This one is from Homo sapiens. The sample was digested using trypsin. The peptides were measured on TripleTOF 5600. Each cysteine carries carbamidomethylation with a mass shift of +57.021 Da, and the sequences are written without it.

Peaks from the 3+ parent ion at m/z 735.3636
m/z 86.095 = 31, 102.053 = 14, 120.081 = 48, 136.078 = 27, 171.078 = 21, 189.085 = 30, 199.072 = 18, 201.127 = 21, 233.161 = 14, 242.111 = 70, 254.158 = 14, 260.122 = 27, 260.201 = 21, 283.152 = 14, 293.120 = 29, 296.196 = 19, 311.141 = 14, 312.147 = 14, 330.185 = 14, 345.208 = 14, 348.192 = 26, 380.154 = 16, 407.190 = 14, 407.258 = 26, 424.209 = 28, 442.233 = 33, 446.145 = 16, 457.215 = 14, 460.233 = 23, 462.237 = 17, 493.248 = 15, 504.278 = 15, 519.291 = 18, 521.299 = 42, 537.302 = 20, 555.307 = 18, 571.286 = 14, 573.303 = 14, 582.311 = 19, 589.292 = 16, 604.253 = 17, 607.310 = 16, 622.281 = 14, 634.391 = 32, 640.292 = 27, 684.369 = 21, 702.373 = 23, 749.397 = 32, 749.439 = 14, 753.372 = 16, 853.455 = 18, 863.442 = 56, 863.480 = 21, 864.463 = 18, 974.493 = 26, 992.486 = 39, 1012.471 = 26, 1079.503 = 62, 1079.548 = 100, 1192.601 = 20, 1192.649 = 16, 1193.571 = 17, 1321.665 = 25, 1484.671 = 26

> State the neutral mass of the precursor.
The expression (m/z − 1.00728) × 3 evaluates to 2203.069 Da.

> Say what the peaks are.
immonium L/I	86.095
immonium E	102.053
immonium F	120.081
immonium Y	136.078
b2-H2O	171.078
b2	189.085
b3-H2O	242.111
b3	260.122
y2	260.201
int. SLF	348.192
y3	407.258
b5-H2O	442.233
int. SEND	446.145
b5	460.233
y4-NH3	504.278
y4	521.299
b6-H2O	555.307
y5	634.391
b7-H2O	702.373
y7	863.442
y8-H2O	974.493
y8	992.486
b9	1012.471
y9	1079.548
y10	1192.601
y11	1321.665

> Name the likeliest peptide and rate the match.
STAISLFYELSENDLNFIK (firm)

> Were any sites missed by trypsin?
Count: 0.

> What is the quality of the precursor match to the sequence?
Theoretical m/z 735.3756; mass error -16.3 ppm.

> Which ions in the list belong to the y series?
y2, y3, y4, y5, y7, y8, y9, y10 and y11.